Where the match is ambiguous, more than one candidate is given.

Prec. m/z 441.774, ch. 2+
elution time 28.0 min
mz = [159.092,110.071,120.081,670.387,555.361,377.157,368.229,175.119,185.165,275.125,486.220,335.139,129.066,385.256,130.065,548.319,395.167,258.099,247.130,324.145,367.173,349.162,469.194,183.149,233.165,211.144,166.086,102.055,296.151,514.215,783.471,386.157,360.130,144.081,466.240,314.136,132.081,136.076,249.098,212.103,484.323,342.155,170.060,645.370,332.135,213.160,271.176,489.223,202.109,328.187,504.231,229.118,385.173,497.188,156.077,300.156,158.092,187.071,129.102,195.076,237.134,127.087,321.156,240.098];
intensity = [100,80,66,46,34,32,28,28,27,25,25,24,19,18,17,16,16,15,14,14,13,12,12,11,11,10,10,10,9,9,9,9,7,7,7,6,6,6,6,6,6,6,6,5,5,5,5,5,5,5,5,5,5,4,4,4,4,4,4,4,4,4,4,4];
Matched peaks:
175.119 → y1+ +R
385.256 → y3+ +PL
484.323 → y4+ +V
555.361 → y5+ +A
670.387 → y6+ +D
783.471 → y7+ +L
213.160 → b2+ +VL
328.187 → b3+ +D
158.092 → y1-NH3+
271.176 → y2-NH3+
368.229 → y3-NH3+
185.165 → a2+
300.156 → internal LDA
Suggested sequence: VLDAVPLR (confidence 99%)
Modifications: none; Intensity explained: 24%; From protein: Dumpy (O3P69_017261, A0AAW0TUY6); Location: 5948-5955; Observed mass: 881.533 Da; Residues whose order the peaks leave open: P6-L7

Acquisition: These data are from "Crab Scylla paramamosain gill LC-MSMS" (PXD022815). The sample analysed here came from Scylla paramamosain. The digesting enzyme was trypsin. Instrument used: Orbitrap Fusion Lumos. Fragmentation used: HCD.